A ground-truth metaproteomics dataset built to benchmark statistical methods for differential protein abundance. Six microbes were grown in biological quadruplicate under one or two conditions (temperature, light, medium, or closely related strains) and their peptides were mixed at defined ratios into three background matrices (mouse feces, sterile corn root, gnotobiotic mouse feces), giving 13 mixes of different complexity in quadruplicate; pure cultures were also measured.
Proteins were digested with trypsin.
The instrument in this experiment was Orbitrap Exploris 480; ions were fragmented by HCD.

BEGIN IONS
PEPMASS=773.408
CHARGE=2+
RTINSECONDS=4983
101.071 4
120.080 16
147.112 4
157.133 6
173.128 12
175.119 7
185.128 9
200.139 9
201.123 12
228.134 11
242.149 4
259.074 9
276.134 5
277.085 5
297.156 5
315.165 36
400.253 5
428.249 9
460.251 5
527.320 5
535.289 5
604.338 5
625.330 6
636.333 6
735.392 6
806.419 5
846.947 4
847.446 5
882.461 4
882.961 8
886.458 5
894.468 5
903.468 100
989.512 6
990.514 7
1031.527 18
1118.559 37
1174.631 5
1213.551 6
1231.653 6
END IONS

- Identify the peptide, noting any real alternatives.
  - SINLSQPAMSAAISR	98%

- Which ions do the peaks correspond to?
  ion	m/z
Imm-Q	101.071
internal AI-28	157.133
a2	173.128
y1	175.119
internal AI	185.128
internal IN-28	200.139
b2	201.123
internal IN	228.134
b3-18	297.156
b3	315.165
a4	400.253
b4	428.249
y6	604.338
b6-18	625.330
y8	806.419
y9	903.468
y10	1031.527
y11	1118.559
y12	1231.653

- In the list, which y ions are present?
  y1, y6, y8, y9, y10, y11 and y12.